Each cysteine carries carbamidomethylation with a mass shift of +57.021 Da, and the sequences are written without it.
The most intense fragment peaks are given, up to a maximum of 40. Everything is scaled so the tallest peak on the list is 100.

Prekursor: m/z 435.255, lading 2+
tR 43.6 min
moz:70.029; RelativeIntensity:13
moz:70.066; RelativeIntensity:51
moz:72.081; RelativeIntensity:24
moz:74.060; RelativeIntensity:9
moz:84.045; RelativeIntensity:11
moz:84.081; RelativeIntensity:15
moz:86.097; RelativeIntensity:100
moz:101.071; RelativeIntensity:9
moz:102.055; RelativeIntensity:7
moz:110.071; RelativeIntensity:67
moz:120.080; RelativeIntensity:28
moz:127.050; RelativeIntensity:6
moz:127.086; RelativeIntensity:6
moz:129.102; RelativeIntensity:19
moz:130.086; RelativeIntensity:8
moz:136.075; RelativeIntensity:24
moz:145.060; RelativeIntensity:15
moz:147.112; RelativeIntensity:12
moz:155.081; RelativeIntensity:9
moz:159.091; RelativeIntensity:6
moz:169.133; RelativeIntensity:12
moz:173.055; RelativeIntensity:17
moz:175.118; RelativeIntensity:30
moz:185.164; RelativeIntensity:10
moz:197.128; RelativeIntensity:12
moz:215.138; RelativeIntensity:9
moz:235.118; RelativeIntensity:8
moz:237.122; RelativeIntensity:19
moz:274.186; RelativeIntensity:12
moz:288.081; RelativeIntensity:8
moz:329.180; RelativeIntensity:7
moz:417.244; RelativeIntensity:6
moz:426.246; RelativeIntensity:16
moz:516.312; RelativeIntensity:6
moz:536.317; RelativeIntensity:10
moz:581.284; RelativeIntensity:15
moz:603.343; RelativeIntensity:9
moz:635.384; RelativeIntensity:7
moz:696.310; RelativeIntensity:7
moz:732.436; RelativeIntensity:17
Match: HPVITFR - 0.95
Modifications: none; Calculated monoisotopic mass: 868.4919 Da; Matched intensity: 59%; Backbone bonds with an ion: 4 of 6; Protein match: Adenosine deaminase (ADA, A0A671UZQ4); Organism: Sparus aurata; Observed mass: 868.495 Da
Matched peaks: immonium P 70.066; immonium V 72.081; immonium T 74.060; immonium L/I 86.097; immonium H 110.071; immonium F 120.080; PV-CO internal 169.133; y1+ 175.118; PV internal 197.128; IT internal 215.138; b2+ 235.118; precursor-H2O++ 426.246; y4+ 536.317; y5+ 635.384; y6+ 732.436

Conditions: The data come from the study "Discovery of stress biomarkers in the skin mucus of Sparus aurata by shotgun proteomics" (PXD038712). The sample is from Sparus aurata. Conditions of this sample: material: skin mucus; treatment: repeated net-handling. The protein sample was treated with trypsin for digestion. Mass spectrometer used: Q Exactive.